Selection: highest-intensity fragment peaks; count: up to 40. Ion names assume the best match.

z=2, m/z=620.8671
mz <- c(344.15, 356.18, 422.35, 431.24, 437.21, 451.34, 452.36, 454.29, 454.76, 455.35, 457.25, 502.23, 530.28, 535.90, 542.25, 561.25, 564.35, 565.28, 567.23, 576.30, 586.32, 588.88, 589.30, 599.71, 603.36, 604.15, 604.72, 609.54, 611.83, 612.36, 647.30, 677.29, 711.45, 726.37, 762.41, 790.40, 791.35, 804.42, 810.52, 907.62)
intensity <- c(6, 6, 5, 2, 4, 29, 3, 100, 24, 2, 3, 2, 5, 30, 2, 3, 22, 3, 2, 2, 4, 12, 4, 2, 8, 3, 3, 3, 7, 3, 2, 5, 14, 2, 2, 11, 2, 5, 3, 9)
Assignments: 431.24 is b4 | 451.34 is y1 | 452.36 is y1 isotope | 454.29 is y5++ | 530.28 is b5 | 535.90 is y6++ | 564.35 is y2 | 565.28 is y2 isotope | 611.83 is precursor-H2O++ | 677.29 is b6 | 711.45 is y3 | 762.41 is a7 | 790.40 is b7 | 791.35 is b7 isotope | 810.52 is y4 | 907.62 is y5
Shortlist:
  IGYPVM[+15.9949]IK[+304.2071], 0.99
PTMs: oxidation on M6 and a TMTpro tag on K8
Molecular formula: C52[13C]7H98N10[15N]2O14S
Mass error: -2.0 ppm
Bonds covered: 6 of 7
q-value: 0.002
Stretches of unproven order: I1-G2

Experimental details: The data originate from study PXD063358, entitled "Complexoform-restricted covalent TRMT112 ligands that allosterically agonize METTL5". Taxon: Homo sapiens. The sample: strain: Ramos; material: cells; extract: streptavidin enrichment of probe-labelled proteins (protein-directed ABPP); method: TMT multiplex, MS3, Orbitrap; multiplexed conditions: DMSO or competitors FWG-1A, FWG-1B, FWG-2A, FWG-2B (50 µM, 3 h) followed by alkyne probes FWG-3A, FWG-3B, FWG-4A, FWG-4B (10 µM, 1 h); fraction: 04. The proteins underwent trypsin digestion. Precursor fragmentation: CID. The fragment scans are low resolution (about ±0.5 m/z).